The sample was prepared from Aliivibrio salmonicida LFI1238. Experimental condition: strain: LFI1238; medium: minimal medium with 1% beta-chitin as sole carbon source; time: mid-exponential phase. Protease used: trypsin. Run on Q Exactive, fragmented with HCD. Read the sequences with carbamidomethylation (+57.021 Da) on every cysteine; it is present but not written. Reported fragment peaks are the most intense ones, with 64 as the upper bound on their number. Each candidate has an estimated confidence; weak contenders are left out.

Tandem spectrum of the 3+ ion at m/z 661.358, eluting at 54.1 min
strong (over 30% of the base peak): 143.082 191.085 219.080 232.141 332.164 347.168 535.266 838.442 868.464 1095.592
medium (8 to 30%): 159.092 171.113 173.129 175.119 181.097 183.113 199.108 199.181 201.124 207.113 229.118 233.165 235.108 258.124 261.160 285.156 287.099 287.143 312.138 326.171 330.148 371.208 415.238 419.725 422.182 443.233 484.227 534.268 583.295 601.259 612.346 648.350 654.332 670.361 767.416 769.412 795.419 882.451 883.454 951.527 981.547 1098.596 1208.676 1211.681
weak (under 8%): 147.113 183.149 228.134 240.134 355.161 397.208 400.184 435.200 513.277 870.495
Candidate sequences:
  SMIIPTMINLTIAVHN(+0.98)GR (confidence 0.99)
PTMs: deamidation on N16 | Calculated monoisotopic mass: 1981.0489 Da | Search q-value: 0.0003 | Species: Aliivibrio salmonicida | Stretches of unproven order: S1-M2, P5-T6
Fragment matches:
mz,ion
171.113,int(AV)
175.119,y1
181.097,int(PT-H2O)
191.085,a2
199.108,int(PT)
219.080,b2
228.134,int(IN)
232.141,y2
312.138,int(PTM-H2O)
330.148,int(PTM)
332.164,b3
347.168,y3
443.233,int(IPTM)
484.227,y4
583.295,y5
654.332,y6
670.361,y12^2+
767.416,y7
769.412,y14^2+
868.464,y8
981.547,y9
1095.592,y10
1208.676,y11